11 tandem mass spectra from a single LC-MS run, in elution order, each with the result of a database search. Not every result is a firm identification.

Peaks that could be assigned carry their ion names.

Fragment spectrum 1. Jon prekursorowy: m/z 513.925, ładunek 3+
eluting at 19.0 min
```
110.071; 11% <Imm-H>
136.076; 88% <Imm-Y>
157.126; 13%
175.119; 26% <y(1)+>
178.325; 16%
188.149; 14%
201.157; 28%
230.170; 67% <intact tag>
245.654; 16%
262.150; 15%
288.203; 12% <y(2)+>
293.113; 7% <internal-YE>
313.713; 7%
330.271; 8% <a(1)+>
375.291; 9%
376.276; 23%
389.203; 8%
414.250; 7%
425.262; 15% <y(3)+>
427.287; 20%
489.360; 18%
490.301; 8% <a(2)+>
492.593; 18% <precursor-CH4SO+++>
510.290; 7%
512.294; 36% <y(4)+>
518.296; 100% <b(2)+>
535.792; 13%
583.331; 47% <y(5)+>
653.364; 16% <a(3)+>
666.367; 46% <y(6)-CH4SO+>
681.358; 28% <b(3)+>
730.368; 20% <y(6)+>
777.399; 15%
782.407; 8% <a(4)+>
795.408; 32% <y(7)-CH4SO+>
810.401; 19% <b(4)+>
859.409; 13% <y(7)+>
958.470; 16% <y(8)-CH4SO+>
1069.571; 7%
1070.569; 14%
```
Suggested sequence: K[+229.1629]C[+57.0215]YEM[+15.9949]ASHLR, firm, 99%
Matched intensity: 72% | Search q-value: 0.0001 | From protein: Profilin-1 (PFN1, P07737) | Species: Homo sapiens

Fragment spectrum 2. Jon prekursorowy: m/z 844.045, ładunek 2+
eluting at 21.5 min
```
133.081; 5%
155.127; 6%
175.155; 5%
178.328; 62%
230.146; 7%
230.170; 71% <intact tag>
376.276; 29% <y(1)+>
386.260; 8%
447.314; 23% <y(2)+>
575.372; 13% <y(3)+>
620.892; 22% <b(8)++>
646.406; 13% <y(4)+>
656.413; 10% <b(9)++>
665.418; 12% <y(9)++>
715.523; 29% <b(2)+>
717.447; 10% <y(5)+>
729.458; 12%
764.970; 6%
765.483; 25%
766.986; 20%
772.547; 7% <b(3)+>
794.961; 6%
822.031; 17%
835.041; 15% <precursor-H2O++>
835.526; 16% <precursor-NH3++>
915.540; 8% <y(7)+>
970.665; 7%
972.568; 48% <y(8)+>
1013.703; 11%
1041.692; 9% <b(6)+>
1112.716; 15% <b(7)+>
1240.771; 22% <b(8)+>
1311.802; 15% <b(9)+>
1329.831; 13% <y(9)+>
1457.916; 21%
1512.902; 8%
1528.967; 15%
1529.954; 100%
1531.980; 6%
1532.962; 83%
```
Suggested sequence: [+229.1629]-KK[+229.1629]GPTAAQAK[+229.1629], fair, 75% or K[+229.1629]K[+229.1629]GPTAAQAK[+229.1629], speculative, 25%
The peaks do not settle the modification site.
From protein: Endothelial differentiation-related factor 1 (EDF1, O60869) | Species: Homo sapiens

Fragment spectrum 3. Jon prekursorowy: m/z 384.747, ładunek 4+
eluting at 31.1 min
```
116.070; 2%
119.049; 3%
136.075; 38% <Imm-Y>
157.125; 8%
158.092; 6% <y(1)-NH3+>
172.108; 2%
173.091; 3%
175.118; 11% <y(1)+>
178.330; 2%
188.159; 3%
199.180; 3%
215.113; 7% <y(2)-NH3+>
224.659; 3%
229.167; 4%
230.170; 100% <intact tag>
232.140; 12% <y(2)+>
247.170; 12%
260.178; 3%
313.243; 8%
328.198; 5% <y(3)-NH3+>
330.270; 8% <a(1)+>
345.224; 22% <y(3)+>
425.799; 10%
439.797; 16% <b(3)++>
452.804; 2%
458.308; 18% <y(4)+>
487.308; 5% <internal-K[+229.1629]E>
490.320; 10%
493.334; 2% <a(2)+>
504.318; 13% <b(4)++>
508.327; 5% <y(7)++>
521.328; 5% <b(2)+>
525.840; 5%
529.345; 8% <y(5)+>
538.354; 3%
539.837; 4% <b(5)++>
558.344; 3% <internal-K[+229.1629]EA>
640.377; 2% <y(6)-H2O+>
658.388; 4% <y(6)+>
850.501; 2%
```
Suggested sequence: [+229.1629]-KYK[+229.1629]EALLGR, tentative, 55% or K[+229.1629]YK[+229.1629]EALLGR, tentative, 45%
The peaks do not settle the modification site.
From protein: Rho GDP-dissociation inhibitor 1 (ARHGDIA, P52565) | Species: Homo sapiens

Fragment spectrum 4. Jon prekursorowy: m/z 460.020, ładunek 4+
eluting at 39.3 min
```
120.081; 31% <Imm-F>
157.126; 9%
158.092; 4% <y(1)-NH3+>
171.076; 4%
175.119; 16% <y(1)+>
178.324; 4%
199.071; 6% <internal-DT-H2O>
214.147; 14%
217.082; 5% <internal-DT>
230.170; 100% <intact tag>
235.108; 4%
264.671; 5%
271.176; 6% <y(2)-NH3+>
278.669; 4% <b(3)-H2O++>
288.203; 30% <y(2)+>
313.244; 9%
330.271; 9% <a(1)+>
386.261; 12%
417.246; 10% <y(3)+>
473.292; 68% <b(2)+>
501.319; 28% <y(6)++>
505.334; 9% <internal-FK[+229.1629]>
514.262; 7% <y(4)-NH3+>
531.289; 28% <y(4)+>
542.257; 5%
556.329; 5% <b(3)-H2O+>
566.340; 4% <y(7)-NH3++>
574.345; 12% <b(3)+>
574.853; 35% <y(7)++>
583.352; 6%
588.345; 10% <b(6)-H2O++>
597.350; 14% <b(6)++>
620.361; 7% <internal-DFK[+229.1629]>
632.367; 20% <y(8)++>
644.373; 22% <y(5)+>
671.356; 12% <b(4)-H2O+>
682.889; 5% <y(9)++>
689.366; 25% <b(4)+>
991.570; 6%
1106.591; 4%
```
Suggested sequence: K[+229.1629]DTDFK[+229.1629]LNELR, firm, 98%
Matched intensity: 87% | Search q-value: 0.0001 | From protein: Serotransferrin (TF, Q29443) | Species: Bos taurus

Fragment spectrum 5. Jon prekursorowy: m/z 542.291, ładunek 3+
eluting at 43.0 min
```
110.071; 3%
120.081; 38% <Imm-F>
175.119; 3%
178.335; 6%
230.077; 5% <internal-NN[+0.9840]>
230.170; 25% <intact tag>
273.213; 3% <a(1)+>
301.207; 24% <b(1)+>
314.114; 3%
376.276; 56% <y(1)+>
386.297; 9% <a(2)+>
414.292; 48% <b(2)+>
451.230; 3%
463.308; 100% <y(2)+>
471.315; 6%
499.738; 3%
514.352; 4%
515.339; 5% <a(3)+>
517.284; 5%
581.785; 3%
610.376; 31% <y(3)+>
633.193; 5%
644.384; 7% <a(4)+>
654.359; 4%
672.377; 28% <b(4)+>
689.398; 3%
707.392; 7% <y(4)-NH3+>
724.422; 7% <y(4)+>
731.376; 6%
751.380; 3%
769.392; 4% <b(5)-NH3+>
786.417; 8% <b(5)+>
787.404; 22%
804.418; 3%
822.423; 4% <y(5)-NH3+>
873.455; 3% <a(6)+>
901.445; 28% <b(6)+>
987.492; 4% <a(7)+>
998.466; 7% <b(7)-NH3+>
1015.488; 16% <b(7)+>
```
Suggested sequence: [+229.1629]-AIEENN[+0.9840]NFSK[+229.1629], tentative, 45% or [+229.1629]-AIEEN[+0.9840]NNFSK[+229.1629], speculative, 35% or [+229.1629]-ALEEN[+0.9840]NNFSK[+229.1629], speculative, 15%

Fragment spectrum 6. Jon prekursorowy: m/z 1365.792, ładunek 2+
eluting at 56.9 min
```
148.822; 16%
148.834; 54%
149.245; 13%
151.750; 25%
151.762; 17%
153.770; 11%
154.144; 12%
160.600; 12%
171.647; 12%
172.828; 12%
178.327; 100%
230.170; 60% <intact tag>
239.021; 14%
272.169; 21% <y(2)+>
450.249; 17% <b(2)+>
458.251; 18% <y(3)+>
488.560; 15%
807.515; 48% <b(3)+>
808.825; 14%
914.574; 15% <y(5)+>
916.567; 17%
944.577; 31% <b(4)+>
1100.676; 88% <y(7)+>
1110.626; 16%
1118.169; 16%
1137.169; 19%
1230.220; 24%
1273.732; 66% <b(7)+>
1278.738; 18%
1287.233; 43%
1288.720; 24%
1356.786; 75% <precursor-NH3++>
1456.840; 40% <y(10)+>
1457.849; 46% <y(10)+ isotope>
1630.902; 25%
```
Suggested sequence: [+229.1629]-GYK[+229.1629]HTLN[+0.9840]QIDSVK[+229.1629]VWPR as its M+1 isotope, good, 90%
Matched intensity: 50% | From protein: Alpha-2-HS-glycoprotein (AHSG, P12763) | Species: Bos taurus

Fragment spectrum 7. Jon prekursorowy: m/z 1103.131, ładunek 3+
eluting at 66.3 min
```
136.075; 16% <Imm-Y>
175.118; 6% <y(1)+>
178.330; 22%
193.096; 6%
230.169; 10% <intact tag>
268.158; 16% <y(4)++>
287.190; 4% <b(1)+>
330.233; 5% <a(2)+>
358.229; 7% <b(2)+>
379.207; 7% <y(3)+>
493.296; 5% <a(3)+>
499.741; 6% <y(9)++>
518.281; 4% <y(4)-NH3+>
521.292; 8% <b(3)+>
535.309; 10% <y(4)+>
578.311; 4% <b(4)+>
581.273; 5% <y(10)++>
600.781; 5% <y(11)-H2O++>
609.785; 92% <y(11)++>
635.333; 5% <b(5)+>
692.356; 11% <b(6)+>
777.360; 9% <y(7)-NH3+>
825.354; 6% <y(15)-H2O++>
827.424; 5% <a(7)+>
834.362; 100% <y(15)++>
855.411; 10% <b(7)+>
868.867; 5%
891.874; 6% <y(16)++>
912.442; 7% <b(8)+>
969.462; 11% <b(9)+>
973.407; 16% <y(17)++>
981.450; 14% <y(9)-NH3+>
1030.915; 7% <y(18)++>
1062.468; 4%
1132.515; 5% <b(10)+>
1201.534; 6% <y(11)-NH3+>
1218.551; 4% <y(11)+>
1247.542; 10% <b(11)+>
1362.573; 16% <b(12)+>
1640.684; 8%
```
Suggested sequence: [+229.1629]-GAYGGGYGGYDDYN[+0.9840]GYNDGYGFGSDRFGR, firm, 98%
Matched intensity: 91% | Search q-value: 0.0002 | From protein: Heterogeneous nuclear ribonucleoprotein H (HNRNPH1, P31943) | Species: Homo sapiens

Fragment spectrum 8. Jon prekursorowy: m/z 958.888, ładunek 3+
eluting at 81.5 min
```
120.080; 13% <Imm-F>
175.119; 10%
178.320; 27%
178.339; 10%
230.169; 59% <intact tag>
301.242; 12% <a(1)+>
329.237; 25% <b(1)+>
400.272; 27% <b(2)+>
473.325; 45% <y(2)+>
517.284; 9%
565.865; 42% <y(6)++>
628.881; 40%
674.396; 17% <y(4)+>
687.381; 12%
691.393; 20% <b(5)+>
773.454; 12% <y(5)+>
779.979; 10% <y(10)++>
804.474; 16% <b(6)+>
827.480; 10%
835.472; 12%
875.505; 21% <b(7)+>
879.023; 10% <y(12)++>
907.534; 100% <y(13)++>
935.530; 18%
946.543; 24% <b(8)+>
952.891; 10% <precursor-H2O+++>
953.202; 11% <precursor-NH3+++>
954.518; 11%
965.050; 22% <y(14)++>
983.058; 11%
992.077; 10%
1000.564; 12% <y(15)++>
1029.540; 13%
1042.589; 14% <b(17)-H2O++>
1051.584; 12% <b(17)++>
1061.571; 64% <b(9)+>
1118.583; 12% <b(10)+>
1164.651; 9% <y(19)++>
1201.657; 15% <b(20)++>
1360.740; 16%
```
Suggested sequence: [+229.1629]-VAFGSLAAN[+0.9840]GPTTLVDK[+229.1629]VSNPK[+229.1629], firm, 99%
Matched intensity: 75% | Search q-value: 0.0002 | From protein: Nuclear pore complex protein Nup50 (NUP50, Q9UKX7) | Species: Homo sapiens

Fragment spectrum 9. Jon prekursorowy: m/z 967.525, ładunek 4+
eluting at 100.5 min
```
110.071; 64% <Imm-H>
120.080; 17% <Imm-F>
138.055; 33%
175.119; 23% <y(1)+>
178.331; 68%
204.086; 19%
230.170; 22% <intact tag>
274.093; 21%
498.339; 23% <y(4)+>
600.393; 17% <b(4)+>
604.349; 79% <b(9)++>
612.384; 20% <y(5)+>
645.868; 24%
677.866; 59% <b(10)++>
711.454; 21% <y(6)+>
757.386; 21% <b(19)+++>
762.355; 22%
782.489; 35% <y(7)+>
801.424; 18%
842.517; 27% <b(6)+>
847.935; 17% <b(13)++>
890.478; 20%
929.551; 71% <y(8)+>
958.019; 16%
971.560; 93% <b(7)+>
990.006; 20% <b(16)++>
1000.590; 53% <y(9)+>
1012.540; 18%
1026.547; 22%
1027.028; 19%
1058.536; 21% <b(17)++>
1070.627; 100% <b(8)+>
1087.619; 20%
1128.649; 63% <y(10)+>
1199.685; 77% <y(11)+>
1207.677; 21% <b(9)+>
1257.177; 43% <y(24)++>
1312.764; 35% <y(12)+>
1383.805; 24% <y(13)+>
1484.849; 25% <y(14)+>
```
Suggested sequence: [+229.1629]-VIGTLEEVHM[+15.9949]PQN[+0.9840]GINHPGITALAQAFAVNPLLR, good, 90%
Matched intensity: 77% | From protein: Ran GTPase-activating protein 1 (RANGAP1, P46060) | Species: Homo sapiens

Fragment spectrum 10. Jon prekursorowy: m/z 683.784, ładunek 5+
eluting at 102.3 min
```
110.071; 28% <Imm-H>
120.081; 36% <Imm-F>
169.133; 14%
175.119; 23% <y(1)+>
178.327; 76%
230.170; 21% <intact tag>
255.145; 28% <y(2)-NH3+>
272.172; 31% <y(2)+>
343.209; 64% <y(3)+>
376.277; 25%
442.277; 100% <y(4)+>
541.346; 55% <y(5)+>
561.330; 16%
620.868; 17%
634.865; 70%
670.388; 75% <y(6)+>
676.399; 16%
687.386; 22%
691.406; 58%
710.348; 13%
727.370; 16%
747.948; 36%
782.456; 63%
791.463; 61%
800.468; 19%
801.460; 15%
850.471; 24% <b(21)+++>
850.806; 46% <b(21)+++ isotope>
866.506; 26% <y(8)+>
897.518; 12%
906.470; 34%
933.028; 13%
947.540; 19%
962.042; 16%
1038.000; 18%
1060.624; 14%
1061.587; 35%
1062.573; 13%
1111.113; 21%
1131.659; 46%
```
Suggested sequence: SLQELFLAHILSPWGAEVK[+229.1629]AEPVEVVAPR, good, 90%
Matched intensity: 42% | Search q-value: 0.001 | From protein: Poly [ADP-ribose] polymerase 1 (PARP1, P09874) | Species: Homo sapiens

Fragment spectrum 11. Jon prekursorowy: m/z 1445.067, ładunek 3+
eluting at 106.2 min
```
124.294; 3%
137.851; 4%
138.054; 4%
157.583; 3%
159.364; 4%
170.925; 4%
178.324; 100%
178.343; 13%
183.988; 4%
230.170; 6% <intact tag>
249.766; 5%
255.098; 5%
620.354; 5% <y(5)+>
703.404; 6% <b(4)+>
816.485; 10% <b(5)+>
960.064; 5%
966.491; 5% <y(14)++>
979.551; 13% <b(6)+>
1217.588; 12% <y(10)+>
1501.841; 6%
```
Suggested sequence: [+229.1629]-LC[+57.0215]SIIYPEENEVTEFFVTLEK[+229.1629]DPQQEDFLQGR as its M+1 isotope, tentative, 60% or something unlisted, tentative, 40%

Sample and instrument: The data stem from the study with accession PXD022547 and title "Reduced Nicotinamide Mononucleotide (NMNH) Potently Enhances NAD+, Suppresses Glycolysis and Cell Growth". The sample under study is from Homo sapiens. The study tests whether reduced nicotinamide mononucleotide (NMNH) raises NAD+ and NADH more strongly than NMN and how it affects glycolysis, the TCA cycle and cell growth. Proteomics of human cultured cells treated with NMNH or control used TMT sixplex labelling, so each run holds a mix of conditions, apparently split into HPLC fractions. Proteins extracted in 8 M urea, reduced, alkylated, trypsin digested 14 h, TMT sixplex labelled, pooled, desalted, HPLC fractionated; nano-LC-MS/MS on Orbitrap Fusion Lumos in data-dependent acquisition. The peptides come from proteins digested with trypsin. Data were collected with HCD fragmentation on Orbitrap Fusion Lumos.